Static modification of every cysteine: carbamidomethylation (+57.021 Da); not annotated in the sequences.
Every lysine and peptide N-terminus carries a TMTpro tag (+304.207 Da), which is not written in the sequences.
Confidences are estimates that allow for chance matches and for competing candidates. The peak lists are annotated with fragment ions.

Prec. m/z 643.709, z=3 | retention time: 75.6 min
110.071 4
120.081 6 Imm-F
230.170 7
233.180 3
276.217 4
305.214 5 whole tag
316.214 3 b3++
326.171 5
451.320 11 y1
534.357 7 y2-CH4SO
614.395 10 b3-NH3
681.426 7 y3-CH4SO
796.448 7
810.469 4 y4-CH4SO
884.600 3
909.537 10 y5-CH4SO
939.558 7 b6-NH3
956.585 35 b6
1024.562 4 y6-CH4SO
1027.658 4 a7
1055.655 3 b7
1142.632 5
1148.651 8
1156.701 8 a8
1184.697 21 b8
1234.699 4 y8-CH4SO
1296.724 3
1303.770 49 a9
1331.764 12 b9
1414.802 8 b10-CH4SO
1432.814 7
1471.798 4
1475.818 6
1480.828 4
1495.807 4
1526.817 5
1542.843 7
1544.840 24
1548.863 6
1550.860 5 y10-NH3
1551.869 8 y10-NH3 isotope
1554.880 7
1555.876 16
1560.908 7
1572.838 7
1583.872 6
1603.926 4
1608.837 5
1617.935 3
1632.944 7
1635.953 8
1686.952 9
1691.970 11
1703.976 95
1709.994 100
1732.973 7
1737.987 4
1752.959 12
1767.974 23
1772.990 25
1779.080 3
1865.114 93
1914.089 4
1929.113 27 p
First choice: GLRPLDVEFM[+15.9949]K (prob. 75%)

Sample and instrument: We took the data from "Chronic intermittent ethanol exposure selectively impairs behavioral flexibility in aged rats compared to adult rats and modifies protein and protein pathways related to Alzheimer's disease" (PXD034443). Biological source: Rattus norvegicus. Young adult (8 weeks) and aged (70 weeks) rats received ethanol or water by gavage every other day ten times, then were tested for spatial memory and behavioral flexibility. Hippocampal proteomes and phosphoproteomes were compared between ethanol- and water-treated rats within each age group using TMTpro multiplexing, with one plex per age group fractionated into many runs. Sample details: material: hippocampus; time: young adult (8 weeks old at start); tmt mix: ethanol gavage and water gavage rats; fraction: 9. Protease used: trypsin. Instrument used: Q Exactive HF.